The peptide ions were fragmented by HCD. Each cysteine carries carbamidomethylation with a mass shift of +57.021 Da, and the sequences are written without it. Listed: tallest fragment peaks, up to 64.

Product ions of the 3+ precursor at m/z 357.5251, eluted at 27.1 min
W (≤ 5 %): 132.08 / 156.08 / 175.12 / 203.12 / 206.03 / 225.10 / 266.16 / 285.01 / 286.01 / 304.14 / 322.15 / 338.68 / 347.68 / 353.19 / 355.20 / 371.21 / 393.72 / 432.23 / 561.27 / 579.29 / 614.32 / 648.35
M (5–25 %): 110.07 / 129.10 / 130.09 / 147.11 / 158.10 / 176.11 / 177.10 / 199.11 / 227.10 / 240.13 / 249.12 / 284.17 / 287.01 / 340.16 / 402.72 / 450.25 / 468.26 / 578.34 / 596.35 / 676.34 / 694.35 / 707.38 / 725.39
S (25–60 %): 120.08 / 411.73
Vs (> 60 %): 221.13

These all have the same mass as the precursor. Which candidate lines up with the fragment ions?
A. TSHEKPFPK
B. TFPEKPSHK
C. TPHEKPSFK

TFPEKPSHK, option B. Tally of matched b and y ions: 1 for A, 8 for B and 2 for C.

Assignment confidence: very strong
Identified fragments: 110.07 imm H; 120.08 imm F; 129.10 y1-H2O; 130.09 y1-NH3; 147.11 y1; 177.10 y3-H2O++; 199.11 internal PE-CO; 221.13 a2; 225.10 internal SH; 227.10 internal PE; 249.12 b2; 266.16 y2-H2O; 284.17 y2; 304.14 internal PSH-H2O; 322.15 internal PSH; 353.19 y3-H2O; 355.20 internal PEK; 371.21 y3; 402.72 y7-H2O++; 411.73 y7++; 450.25 y4-H2O; 468.26 y4; 578.34 y5-H2O; 596.35 y5; 676.34 internal PEKPSH; 707.38 y6-H2O; 725.39 y6